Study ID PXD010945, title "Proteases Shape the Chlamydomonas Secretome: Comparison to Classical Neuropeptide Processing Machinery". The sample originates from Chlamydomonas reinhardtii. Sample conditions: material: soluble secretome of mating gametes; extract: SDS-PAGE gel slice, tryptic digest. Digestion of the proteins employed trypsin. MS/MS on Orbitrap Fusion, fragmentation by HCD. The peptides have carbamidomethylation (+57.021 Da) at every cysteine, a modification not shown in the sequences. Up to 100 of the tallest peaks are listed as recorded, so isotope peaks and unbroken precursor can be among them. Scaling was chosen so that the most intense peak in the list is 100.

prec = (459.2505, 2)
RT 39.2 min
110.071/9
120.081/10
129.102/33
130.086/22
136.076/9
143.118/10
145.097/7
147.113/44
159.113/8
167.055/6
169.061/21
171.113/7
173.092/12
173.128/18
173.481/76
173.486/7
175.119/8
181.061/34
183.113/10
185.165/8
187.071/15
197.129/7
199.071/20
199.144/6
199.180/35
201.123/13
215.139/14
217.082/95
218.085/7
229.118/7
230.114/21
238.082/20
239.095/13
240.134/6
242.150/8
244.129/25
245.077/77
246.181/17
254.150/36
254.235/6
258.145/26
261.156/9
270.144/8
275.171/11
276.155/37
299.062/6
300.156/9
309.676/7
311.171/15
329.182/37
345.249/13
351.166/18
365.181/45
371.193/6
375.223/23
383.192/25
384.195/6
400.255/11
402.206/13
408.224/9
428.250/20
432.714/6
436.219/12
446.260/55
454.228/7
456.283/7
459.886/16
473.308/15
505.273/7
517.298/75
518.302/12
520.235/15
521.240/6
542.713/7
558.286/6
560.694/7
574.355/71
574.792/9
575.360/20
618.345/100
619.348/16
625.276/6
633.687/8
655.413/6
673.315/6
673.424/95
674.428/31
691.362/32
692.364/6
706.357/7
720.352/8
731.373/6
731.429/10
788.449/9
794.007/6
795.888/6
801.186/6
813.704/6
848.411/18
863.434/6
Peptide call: EGITAAVEK
Conf.: 99%
Mass error: -0.1 ppm; Matched intensity: 32%; Backbone bonds with an ion: 8 of 8; Source protein: Queuosine 5'-phosphate N-glycosylase/hydrolase (CHLRE_07g344150v5, A0A2K3DKT0); Observed mass: 916.486 Da; Residues whose order the peaks leave open: none
Fragment matches: 129.10 y1-H2O | 130.09 y1-NH3 | 147.11 y1 | 169.06 b2-H2O | 187.07 b2 | 242.15 internal AAV | 244.13 internal TAA | 258.15 y2-H2O | 276.16 y2 | 300.16 b3 | 309.68 y6(2+) | 371.19 internal AAVE | 375.22 y3 | 383.19 b4-H2O | 384.20 b4-H2O iso1 | 428.25 y4-H2O | 446.26 y4 | 454.23 b5-H2O | 517.30 y5 | 518.30 y5 iso1 | 618.35 y6 | 619.35 y6 iso1 | 731.43 y7 | 788.45 y8
Probably mixed in: DEVTQVVK, 2+, precursor 459.25. Ions: 245.08 b2 | 246.18 y2 | 345.25 y3 | 473.31 y4 | 574.36 y5 | 673.42 y6